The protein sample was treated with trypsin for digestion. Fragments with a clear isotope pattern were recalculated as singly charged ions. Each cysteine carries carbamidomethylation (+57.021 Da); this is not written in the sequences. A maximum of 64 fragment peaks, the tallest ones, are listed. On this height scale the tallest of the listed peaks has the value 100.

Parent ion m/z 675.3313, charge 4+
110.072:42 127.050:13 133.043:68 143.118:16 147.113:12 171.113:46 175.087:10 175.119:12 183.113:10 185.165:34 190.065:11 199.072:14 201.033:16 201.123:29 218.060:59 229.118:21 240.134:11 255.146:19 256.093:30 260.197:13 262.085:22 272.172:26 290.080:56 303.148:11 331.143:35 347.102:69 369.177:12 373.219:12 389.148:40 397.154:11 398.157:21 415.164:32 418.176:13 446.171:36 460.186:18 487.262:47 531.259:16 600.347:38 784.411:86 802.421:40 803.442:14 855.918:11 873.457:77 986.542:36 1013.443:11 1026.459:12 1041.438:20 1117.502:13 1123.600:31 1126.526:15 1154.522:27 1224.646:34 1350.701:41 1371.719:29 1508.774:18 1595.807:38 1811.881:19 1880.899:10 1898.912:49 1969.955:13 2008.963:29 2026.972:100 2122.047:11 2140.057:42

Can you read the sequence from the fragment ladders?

The precursor m/z of 675.3313 at charge 4+ translates to a neutral mass of 2697.296 Da.

y series, C-terminal end first, starting from the mass of water plus a proton (19.018):
y1 175.119: +156.101 = R
y2 272.172: +97.053 = P
y3 373.219: +101.047 = T
y4 487.262: +114.043 = N
y5 600.347: +113.085 = L/I
y ion 802.421: +202.074 = a gap (could be A + M, or D + S, in either order)
y ion 873.457: +71.036 = A
y ion 986.542: +113.085 = L/I
y ion 1123.600: +137.058 = H
y ion 1224.646: +101.046 = T
y ion 1371.719: +147.073 = F
y ion 1508.774: +137.055 = H
y ion 1595.807: +87.033 = S
y ion 1811.881: +216.074 = a gap (could be D + T, or E + S, in either order)
y ion 1898.912: +87.031 = S
y ion 1969.955: +71.043 = A
y ion 2026.972: +57.017 = G
y ion 2140.057: +113.085 = L/I
From the last y ion up to MH+: 558.25 = an unassigned stretch

b ladder from the N-terminus, baseline proton = 1.007:
b2 171.113: +170.106 = a gap (could be A + V, or G + L/I, in either order)
b3 331.143: +160.030 = C(+57.02)
b4 460.186: +129.043 = E

The complement of y 2140.057 lies 99.07 from b 460.186: V

Sequence with mass gaps: <170.106>CEVLGAS<216.074>SHFTHLA<202.074>LNTPR. Leu and Ile weigh the same, so both are written L.

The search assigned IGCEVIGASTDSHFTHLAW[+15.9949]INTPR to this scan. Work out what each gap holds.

Gap 170.106 -> IG (170.106)
Gap 216.074 -> TD (216.075)
Gap 202.074 -> W[+15.9949] (202.074)
Calculated mass 2697.297 Da; observed 2697.296 Da.

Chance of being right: 90%
Annotated peaks:
175.119,y1
272.172,y2
373.219,y3
487.262,y4
600.347,y5
802.421,y6
873.457,y7
986.542,y8
1123.600,y9
1224.646,y10
1371.719,y11
1508.774,y12
1595.807,y13
855.918,y14++
1811.881,y15
1898.912,y16
1969.955,y17
2026.972,y18
2140.057,y19
171.113,b2
331.143,b3
460.186,b4
255.146,y2-NH3
784.411,y6-H2O
1880.899,y16-H2O
2008.963,y18-H2O
2122.047,y19-H2O
143.118,a2
303.148,a3
190.065,int GC-CO
201.123,int EV-CO
218.060,int GC
229.118,int EV
262.085,int CE-CO
290.080,int CE
347.102,int GCE
389.148,int CEV
446.171,int GCEV
531.259,int W[+15.9949]INT
110.072,imm(H)
133.043,imm(C(cam))